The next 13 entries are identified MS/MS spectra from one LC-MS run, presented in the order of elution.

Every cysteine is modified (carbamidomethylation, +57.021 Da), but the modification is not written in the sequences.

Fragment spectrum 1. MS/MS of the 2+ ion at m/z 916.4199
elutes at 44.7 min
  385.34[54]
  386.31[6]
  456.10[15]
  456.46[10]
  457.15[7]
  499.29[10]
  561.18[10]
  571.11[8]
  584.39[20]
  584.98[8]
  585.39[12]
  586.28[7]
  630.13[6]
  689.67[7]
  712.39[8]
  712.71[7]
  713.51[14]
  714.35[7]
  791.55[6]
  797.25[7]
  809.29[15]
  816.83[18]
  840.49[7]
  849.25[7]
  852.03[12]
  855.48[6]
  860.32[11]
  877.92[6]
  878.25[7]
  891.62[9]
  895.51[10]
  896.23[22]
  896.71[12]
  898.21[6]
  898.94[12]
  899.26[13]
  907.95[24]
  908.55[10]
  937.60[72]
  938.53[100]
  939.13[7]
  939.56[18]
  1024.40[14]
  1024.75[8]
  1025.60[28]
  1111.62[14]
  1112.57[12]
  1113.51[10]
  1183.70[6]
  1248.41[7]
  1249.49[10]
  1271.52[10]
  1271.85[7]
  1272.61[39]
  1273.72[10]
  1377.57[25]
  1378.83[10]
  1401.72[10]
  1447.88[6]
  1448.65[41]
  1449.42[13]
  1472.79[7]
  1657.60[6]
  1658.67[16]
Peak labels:
- 385.34: y3+
- 386.31: y3+ isotope
- 456.10: y4+
- 561.18: b5+
- 584.39: y5+
- 712.39: y7+
- 816.83: y15++
- 840.49: y8+
- 860.32: y16++
- 895.51: b8+
- 937.60: y9+
- 1024.40: y10+
- 1111.62: y11+
- 1112.57: y11+ isotope
- 1248.41: b12+
- 1271.52: y12+
- 1657.60: b16+
Likeliest peptide: LSCAECSSPQGAQAPIR
Conf.: secure
Other contenders: nothing close
Matched intensity: 31%
Bonds covered: 12 of 16
Organism: Prymnesium parvum
Stretches of unproven order: C3-E5, G11-A12, P15-I16

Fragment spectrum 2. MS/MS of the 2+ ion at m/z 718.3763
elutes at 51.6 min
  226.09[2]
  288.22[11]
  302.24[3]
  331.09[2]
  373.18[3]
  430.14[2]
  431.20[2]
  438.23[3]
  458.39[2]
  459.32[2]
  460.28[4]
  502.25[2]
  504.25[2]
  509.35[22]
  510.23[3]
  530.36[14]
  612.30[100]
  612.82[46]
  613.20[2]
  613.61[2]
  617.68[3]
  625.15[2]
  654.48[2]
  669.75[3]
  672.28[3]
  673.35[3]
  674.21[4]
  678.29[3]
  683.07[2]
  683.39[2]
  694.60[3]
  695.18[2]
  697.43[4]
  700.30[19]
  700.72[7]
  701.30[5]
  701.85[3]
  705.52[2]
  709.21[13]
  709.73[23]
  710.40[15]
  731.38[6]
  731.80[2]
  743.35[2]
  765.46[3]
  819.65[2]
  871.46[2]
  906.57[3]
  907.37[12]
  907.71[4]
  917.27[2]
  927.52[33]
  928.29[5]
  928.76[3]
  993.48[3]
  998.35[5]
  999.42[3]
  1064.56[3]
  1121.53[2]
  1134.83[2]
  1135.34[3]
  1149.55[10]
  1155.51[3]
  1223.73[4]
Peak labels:
- 438.23: b4+
- 509.35: b5+
- 510.23: b5+ isotope
- 530.36: y4+
- 612.30: y12++
- 674.21: y6+
- 705.52: b7+
- 709.73: parent-H2O++
- 731.38: y7+
- 819.65: b9+
- 906.57: b10+
- 927.52: y9+
- 1223.73: y12+
Likeliest peptide: VLPQAPVGGSPEER
Conf.: secure
Other contenders: nothing close
Matched intensity: 47%
Bonds covered: 7 of 13
Organism: Prymnesium parvum
Stretches of unproven order: V1-L2, P3-Q4, P6-V7, P11-R14

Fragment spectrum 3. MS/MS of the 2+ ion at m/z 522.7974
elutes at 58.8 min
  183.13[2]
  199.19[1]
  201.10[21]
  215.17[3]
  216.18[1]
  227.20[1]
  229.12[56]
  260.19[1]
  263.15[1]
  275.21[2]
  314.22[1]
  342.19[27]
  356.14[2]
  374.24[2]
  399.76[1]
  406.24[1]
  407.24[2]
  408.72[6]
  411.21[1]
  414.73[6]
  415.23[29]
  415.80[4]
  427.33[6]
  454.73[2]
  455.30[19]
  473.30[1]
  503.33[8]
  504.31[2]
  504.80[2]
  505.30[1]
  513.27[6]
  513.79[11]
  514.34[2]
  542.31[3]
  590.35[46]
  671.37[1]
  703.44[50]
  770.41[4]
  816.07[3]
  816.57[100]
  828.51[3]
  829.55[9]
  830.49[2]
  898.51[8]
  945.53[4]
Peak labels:
- 201.10: a2+
- 229.12: b2+
- 275.21: y2+
- 342.19: b3+
- 374.24: y3+
- 408.72: y7++
- 427.33: a4+
- 455.30: b4+
- 503.33: y4+
- 504.31: y4+ isotope
- 513.79: parent-H2O++
- 542.31: b5+
- 590.35: y5+
- 671.37: b6+
- 703.44: y6+
- 770.41: b7+
- 816.57: y7+
- 898.51: b8+
- 945.53: y8+
Likeliest peptide: VEILSEVQK
Conf.: secure
Other contenders: nothing close
Matched intensity: 80%
Bonds covered: 8 of 8
Stretches of unproven order: none

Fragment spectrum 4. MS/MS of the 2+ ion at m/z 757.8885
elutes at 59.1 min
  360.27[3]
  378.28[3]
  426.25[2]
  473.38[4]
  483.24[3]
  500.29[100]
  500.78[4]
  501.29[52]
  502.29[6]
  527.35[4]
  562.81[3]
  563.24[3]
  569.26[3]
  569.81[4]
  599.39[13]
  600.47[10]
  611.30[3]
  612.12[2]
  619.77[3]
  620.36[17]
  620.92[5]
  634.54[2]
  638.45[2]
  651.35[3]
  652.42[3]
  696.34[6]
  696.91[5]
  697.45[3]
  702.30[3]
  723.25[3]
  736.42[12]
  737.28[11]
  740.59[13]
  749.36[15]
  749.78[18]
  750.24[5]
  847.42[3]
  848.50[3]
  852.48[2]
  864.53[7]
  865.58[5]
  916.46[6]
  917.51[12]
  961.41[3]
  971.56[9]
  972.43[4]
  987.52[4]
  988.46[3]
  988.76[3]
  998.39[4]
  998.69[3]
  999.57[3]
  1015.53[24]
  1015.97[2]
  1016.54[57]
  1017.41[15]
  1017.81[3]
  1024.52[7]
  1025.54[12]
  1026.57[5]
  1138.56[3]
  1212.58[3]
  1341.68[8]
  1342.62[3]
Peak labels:
- 378.28: b3+
- 473.38: b4-H2O+
- 483.24: y4-NH3+
- 500.29: y4+
- 599.39: y5+
- 651.35: b5+
- 736.42: y6+
- 749.78: parent-NH3++
- 847.42: y7-NH3+
- 864.53: y7+
- 916.46: b7+
- 987.52: a8+
- 1015.53: b8+
- 1024.52: y8+
Likeliest peptide: LYTLCQHVPVER
Conf.: secure
Other contenders: nothing close
Matched intensity: 36%
Bonds covered: 6 of 11
Organism: Prymnesium parvum
Stretches of unproven order: L1-T3, P9-R12

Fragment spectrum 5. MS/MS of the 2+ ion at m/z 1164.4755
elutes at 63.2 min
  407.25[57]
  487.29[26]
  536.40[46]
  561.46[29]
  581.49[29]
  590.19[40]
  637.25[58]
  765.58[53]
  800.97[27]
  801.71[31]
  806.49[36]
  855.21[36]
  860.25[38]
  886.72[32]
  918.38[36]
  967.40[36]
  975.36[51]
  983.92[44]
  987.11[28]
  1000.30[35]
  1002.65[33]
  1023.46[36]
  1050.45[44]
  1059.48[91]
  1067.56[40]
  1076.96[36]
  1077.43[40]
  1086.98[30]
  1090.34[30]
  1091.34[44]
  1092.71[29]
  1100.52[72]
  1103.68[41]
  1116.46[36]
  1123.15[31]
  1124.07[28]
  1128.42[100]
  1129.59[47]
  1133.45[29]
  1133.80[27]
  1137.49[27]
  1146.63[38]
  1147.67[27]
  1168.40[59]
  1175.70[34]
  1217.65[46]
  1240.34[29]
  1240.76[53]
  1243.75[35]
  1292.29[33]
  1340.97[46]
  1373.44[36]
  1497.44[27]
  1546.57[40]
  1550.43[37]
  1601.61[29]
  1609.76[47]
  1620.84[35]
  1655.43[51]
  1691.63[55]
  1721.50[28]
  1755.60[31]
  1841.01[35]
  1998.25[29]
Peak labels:
- 407.25: y3+
- 536.40: y4+
- 637.25: y5+
- 765.58: y7+
- 1067.56: y10+
- 1168.40: y11+
- 1497.44: y14+
- 1620.84: b16+
- 1691.63: b17+
- 1755.60: y16+
Likeliest peptide: AASDPMEEEEATNSTGATEMTR
Conf.: probable
Other contenders: nothing close
Matched intensity: 18%
Bonds covered: 9 of 21
Organism: Prymnesium parvum
Stretches of unproven order: A1-M6, E9-A11, N13-T15, M20-R22

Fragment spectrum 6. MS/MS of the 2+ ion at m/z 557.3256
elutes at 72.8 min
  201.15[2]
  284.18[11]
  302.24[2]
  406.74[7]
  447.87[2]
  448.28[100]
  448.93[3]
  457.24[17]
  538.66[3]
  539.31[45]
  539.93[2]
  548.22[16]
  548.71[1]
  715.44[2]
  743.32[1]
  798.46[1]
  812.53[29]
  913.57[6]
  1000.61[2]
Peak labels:
- 201.15: b2+
- 284.18: b3-H2O+
- 302.24: b3+
- 406.74: y8++
- 448.28: y9-H2O++
- 457.24: y9++
- 548.22: parent-H2O++
- 715.44: y7+
- 812.53: y8+
- 913.57: y9+
- 1000.61: y10+
Likeliest peptide: ISTPGAVDLIK
Conf.: probable
Other contenders: nothing close
Matched intensity: 77%
Bonds covered: 4 of 10
Organism: Prymnesium parvum
Stretches of unproven order: G5-K11

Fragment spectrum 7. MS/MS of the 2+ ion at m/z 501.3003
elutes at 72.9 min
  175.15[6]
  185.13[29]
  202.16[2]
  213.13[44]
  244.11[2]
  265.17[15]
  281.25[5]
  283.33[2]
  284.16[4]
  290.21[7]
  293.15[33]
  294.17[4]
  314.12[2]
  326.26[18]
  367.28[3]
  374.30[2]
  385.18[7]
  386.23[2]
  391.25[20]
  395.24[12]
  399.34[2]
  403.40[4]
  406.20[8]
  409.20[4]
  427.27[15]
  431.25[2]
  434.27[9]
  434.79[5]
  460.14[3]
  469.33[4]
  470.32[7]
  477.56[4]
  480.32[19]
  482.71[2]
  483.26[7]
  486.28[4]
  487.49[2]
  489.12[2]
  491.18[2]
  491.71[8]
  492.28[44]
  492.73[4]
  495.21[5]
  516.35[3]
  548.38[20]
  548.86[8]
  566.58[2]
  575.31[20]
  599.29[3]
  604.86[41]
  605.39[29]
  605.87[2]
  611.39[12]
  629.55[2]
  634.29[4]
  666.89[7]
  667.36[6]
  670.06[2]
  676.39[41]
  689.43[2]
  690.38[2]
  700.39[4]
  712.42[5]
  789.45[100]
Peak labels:
- 175.15: y1+
- 185.13: a2+
- 213.13: b2+
- 290.21: y2+
- 326.26: b3+
- 391.25: y3+
- 395.24: y7++
- 399.34: a4+
- 409.20: b4-H2O+
- 427.27: b4+
- 470.32: a5+
- 480.32: b5-H2O+
- 486.28: y4-H2O+
- 492.28: parent-H2O++
- 575.31: y5+
- 611.39: b6+
- 676.39: y6+
- 712.42: b7+
- 789.45: y7+
Likeliest peptide: LVITALTDR
Conf.: secure
Other contenders: nothing close
Matched intensity: 59%
Bonds covered: 6 of 8
Stretches of unproven order: L1-V2, A5-L6

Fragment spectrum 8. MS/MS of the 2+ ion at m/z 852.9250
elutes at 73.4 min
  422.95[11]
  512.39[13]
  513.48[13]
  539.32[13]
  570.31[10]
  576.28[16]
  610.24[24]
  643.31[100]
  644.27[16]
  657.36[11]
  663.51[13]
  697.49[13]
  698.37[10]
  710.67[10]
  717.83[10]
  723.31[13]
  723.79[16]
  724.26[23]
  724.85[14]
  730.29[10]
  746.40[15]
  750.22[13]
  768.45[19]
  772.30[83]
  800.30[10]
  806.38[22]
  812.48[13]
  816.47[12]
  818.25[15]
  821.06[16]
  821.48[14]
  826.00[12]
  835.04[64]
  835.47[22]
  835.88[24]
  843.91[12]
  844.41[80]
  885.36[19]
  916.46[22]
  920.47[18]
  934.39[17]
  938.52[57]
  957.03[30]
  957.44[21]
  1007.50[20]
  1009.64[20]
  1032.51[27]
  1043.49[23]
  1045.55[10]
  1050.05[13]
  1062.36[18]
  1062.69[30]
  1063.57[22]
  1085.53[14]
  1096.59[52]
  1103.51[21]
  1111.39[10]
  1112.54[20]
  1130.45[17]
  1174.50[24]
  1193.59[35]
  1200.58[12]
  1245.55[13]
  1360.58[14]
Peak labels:
- 512.39: b5+
- 643.31: y5+
- 644.27: y5+ isotope
- 806.38: y6+
- 843.91: parent-H2O++
- 920.47: y7+
- 1007.50: y8+
- 1045.55: b10-NH3+
- 1062.69: b10+
- 1063.57: b10+ isotope
- 1193.59: y10+
Likeliest peptide: TALLLGESNYPQQDR
Conf.: probable
Other contenders: nothing close
Matched intensity: 21%
Bonds covered: 5 of 14
Organism: Prymnesium parvum
Stretches of unproven order: T1-L5, G6-E7, P11-R15

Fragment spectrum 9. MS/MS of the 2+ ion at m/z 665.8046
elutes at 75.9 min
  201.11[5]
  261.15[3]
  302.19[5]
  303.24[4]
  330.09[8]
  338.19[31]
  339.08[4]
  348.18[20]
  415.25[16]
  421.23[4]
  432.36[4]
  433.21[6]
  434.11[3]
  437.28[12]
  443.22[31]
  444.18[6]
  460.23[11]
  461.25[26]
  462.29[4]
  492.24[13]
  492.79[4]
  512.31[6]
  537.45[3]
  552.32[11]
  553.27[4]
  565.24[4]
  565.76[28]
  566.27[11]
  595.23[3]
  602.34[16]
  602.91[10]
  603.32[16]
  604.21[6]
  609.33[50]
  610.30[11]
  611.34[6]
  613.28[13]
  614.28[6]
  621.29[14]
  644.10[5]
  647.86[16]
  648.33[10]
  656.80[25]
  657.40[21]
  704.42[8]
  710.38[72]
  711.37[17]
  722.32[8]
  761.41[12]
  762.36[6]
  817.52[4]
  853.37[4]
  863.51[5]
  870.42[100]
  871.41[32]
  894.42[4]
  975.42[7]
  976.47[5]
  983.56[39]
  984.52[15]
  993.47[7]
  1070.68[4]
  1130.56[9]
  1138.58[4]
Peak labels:
- 201.11: b2+
- 330.09: b3-H2O+
- 338.19: y2+
- 348.18: b3+
- 433.21: a4+
- 437.28: y3+
- 443.22: b4-H2O+
- 444.18: b4-H2O+ isotope
- 461.25: b4+
- 462.29: b4+ isotope
- 492.24: y8++
- 552.32: y4+
- 553.27: y4+ isotope
- 565.76: y9++
- 603.32: b5-H2O+
- 604.21: b5-H2O+ isotope
- 609.33: y5+
- 610.30: y5+ isotope
- 621.29: b5+
- 656.80: parent-H2O++
- 704.42: b6-H2O+
- 710.38: y6+
- 711.37: y6+ isotope
- 722.32: b6+
- 761.41: b7-H2O+
- 853.37: y7-NH3+
- 870.42: y7+
- 871.41: y7+ isotope
- 894.42: b8+
- 975.42: b9-H2O+
- 983.56: y8+
- 984.52: y8+ isotope
- 993.47: b9+
- 1130.56: y9+
- 1138.58: b10-H2O+
Likeliest peptide: EAFLCTGDVYR
Conf.: secure
Other contenders: nothing close
Matched intensity: 76%
Bonds covered: 8 of 10
Organism: Prymnesium parvum
Stretches of unproven order: E1-A2, Y10-R11

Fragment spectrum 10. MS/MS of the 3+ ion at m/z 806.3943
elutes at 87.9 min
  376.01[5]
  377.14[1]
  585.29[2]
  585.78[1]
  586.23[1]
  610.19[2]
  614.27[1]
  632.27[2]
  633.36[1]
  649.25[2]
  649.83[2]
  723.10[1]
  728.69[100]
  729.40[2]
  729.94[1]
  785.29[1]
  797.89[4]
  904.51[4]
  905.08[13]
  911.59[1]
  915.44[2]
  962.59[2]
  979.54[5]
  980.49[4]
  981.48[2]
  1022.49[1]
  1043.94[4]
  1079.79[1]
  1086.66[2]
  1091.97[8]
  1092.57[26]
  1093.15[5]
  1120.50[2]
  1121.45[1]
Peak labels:
- 585.29: y12++
- 649.25: y13++
- 728.69: y20+++
- 1043.94: y19++
- 1091.97: y20++
Likeliest peptide: SFPYDPQWVKPPANSAGADELK
Conf.: probable
Other contenders: nothing close
Matched intensity: 55%
Bonds covered: 4 of 21
Organism: Prymnesium parvum
Stretches of unproven order: S1-F2, Y4-V9, P11-K22

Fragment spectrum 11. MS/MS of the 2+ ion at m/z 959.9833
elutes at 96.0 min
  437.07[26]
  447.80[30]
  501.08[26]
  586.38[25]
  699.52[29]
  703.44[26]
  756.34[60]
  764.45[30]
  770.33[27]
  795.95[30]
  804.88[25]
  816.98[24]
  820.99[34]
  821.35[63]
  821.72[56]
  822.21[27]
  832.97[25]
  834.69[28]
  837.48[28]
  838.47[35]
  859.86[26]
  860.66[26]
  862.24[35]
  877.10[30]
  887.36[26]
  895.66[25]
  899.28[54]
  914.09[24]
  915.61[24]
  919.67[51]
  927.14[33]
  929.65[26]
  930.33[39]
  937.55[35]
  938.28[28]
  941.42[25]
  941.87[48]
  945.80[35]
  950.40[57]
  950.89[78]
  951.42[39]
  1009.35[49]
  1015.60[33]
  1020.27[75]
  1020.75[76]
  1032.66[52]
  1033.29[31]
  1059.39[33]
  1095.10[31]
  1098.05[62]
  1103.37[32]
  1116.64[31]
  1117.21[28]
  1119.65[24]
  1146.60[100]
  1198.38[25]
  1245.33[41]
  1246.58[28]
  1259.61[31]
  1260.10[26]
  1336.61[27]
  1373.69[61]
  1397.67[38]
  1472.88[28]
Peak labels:
- 756.34: y7+
- 816.98: y14++
- 887.36: b8+
- 915.61: y16-H2O++
- 919.67: y8+
- 950.89: parent-H2O++
- 1032.66: y9+
- 1146.60: y10+
- 1259.61: y11+
- 1373.69: y12+
- 1472.88: y13+
Likeliest peptide: ATNCVNLNLYVNELGPK
Conf.: secure
Other contenders: nothing close
Matched intensity: 22%
Bonds covered: 8 of 16
Organism: Prymnesium parvum
Stretches of unproven order: A1-N3, V11-K17

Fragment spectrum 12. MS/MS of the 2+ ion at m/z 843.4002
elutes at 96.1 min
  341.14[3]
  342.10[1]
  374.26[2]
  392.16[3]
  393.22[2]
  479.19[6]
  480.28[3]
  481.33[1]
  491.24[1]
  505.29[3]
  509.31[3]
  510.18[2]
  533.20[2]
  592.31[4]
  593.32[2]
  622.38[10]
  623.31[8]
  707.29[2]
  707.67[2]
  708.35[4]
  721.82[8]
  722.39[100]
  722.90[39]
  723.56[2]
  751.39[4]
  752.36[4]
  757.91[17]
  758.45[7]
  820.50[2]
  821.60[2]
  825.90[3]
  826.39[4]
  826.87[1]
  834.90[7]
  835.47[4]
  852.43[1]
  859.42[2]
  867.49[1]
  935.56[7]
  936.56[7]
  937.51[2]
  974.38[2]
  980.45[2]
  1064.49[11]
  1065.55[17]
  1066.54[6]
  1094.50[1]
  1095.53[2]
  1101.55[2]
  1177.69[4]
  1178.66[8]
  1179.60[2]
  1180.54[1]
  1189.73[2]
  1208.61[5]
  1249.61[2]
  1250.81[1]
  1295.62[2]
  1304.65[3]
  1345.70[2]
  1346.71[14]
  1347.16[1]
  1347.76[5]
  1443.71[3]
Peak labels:
- 341.14: b4+
- 374.26: y3-H2O+
- 392.16: y3+
- 479.19: y4+
- 480.28: y4+ isotope
- 491.24: b6-H2O+
- 509.31: b6+
- 592.31: y5+
- 622.38: b7+
- 707.29: y6+
- 721.82: y13++
- 751.39: b8+
- 820.50: y7+
- 935.56: y8+
- 1064.49: y9+
- 1094.50: b11+
- 1177.69: y10+
- 1345.70: y12+
Likeliest peptide: GDAPPALEDLDLSNMK
Conf.: secure
Other contenders: nothing close
Matched intensity: 20%
Bonds covered: 10 of 15
Organism: Prymnesium parvum
Stretches of unproven order: G1-A3, P5-A6, N14-K16

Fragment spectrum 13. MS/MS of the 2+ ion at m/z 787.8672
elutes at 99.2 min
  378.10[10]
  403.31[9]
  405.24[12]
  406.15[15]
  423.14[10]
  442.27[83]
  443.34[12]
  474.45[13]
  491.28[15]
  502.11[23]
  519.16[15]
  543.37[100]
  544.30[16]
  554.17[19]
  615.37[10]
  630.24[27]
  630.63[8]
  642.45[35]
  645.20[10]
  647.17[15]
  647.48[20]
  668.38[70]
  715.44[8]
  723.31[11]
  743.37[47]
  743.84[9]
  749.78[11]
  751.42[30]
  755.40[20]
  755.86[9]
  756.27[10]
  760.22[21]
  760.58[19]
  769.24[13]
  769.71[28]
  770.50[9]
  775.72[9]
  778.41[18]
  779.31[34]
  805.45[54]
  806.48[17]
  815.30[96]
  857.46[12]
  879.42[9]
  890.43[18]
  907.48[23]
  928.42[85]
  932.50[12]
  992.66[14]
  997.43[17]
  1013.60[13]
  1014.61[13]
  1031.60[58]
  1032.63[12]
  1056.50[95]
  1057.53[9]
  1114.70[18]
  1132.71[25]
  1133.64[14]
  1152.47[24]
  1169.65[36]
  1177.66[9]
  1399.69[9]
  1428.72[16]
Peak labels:
- 378.10: a4+
- 405.24: y3-H2O+
- 406.15: b4+
- 423.14: y3+
- 491.28: a5+
- 502.11: b5-NH3+
- 519.16: b5+
- 554.17: y4+
- 630.24: b6-NH3+
- 647.48: b6+
- 668.38: y5+
- 743.37: b7-NH3+ or y12-H2O++
- 760.22: b7+
- 779.31: parent-H2O++
- 815.30: y6+
- 890.43: b8-NH3+
- 907.48: b8+
- 928.42: y7+
- 1056.50: y8+
- 1057.53: y8+ isotope
- 1152.47: b10+
- 1169.65: y9+
- 1428.72: b12+
Likeliest peptide: AGNYLQIFNMEM(+15.99)K
Conf.: probable
Other contenders: AGNYLQIFNM(+15.99)EMK - outside chance
Too few site-determining ions to place the modification firmly.
Matched intensity: 47%
Bonds covered: 8 of 12
Organism: Prymnesium parvum
Stretches of unproven order: A1-Y4, E11-M12

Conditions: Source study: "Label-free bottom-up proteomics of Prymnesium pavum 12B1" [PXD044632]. The analysed material came from Prymnesium parvum. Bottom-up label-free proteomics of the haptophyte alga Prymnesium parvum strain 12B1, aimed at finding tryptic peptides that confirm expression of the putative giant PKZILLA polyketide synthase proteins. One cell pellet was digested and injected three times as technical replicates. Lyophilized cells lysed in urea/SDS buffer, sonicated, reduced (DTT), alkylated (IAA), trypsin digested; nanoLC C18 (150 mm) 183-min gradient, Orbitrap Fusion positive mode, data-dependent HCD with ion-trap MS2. Conditions of this sample: strain: 12B1; material: lyophilized cell pellet; extract: tryptic peptides (urea/SDS lysate). Peptides were generated by digestion with trypsin. Acquired on Orbitrap Fusion with CID. Low-resolution MS/MS; allow 0.5 m/z on fragment masses.